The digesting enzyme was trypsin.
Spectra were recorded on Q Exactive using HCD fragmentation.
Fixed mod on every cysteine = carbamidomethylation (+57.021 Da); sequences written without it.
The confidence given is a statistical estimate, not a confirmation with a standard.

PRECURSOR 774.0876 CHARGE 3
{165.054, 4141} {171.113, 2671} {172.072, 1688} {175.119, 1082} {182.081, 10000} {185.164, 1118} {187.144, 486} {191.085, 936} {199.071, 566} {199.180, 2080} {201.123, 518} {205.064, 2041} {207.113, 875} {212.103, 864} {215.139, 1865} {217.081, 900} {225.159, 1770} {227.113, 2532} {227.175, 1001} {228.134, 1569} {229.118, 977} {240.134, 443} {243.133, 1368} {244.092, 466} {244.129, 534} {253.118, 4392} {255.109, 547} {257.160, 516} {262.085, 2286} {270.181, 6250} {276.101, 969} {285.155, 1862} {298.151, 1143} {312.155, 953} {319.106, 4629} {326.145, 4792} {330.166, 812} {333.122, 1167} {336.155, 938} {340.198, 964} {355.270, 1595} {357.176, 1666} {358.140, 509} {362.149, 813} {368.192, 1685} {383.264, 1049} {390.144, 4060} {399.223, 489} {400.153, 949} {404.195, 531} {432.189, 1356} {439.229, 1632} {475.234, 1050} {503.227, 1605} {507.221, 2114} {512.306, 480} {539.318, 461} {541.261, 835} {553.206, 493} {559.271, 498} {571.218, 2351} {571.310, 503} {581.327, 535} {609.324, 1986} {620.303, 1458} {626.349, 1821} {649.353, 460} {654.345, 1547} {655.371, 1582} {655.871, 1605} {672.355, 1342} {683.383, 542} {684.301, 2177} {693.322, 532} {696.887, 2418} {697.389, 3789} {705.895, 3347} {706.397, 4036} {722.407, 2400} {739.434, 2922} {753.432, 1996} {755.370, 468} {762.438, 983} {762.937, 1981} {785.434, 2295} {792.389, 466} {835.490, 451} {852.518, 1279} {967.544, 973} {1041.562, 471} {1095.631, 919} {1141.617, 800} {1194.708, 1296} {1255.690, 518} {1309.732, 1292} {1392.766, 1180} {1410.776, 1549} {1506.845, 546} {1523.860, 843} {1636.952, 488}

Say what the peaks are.
y1 (182.08), b3 (270.18), GGGM[+15.9949] internal (319.11), y2 (253.12), b13(2+)+i (706.40), b13-18(2+)+i (697.39), b13(2+) (705.90), b7 (739.43), b2 (171.11), b13-18(2+) (696.89), b7-17 (722.41), y6 (571.22), GGM[+15.9949] internal (262.09), y7 (684.30), y6-64 (507.22), LI-28 internal (199.18), GM[+15.9949] internal (205.06), b14-18(2+) (753.43), b6-17 (609.32), TL internal (215.14), IGGG internal (285.16), b6 (626.35), GGG internal (172.07), IEN internal (357.18), b12(2+)+i (655.87), a4 (355.27), b12(2+) (655.37), NL internal (228.13), b13 (1410.78), y7-64 (620.30), IE internal (243.13), b11 (1194.71), b12 (1309.73), b8 (852.52), b13-18 (1392.77), GGM[+15.9949]A internal (333.12), b4 (383.26), LI internal (227.18), b14(2+) (762.44), ID internal (229.12), b9 (967.54), GM[+15.9949]A internal (276.10), DTL-18 internal (312.16), y3 (400.15), y3-64 (336.16), b10 (1095.63), DT internal (217.08), b14 (1523.86), DTL internal (330.17), DT-18 internal (199.07), b14-17 (1506.85), DK internal (244.13), ID-28 internal (201.12), GVIE internal (399.22), b15 (1636.95), TL-28 internal (187.14), b5 (512.31), EN internal (244.09), b10-18(2+) (539.32), b8-17 (835.49)

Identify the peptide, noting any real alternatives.
IGVIENLIDKVDTLIIGGGM[+15.9949]AY - very high

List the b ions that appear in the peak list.
b2, b3, b4, b5, b6, b7, b8, b9, b10, b11, b12, b13, b14 and b15.

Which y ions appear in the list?
y1, y2, y3, y6 and y7.